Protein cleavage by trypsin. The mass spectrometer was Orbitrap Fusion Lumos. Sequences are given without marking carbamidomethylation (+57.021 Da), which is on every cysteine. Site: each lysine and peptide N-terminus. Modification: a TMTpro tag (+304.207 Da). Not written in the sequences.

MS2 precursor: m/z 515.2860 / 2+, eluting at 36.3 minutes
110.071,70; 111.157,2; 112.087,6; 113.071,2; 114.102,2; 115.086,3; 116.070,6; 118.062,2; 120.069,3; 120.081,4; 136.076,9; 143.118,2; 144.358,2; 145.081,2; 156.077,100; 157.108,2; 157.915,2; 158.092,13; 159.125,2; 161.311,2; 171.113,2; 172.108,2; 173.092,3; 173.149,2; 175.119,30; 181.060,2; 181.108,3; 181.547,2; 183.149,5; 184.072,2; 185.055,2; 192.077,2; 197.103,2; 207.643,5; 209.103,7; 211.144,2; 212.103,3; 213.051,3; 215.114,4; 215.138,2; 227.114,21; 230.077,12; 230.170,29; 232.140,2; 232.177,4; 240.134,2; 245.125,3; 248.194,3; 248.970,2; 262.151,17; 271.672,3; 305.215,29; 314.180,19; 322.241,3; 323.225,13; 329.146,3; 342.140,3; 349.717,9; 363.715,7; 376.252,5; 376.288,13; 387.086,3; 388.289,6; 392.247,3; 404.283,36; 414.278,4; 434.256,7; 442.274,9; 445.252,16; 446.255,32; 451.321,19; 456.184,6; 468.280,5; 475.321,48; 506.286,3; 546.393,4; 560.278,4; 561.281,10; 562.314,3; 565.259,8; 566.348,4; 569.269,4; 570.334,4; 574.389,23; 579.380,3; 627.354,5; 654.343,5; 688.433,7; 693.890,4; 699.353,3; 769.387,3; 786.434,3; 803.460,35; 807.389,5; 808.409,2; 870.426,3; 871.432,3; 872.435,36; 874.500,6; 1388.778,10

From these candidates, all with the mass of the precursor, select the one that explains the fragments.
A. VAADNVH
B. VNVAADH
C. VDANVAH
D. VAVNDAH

D; VAVNDAH. The b and y ions that match come to 4 for A, 5 for B, 5 for C and 10 for D.

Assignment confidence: 98%
Fragment annotation: 110.07 (H immonium); 143.12 (internal AV-CO); 156.08 (y1); 171.11 (internal AV); 209.10 (y2-H2O); 227.11 (y2); 230.08 (internal ND); 305.22 (tag ion); 329.15 (internal VND); 342.14 (y3); 376.29 (a1); 404.28 (b1); 456.18 (y4); 475.32 (b2); 506.29 (parent-H2O²⁺); 546.39 (a3); 574.39 (b3); 688.43 (b4); 786.43 (b5-NH3); 803.46 (b5); 874.50 (b6)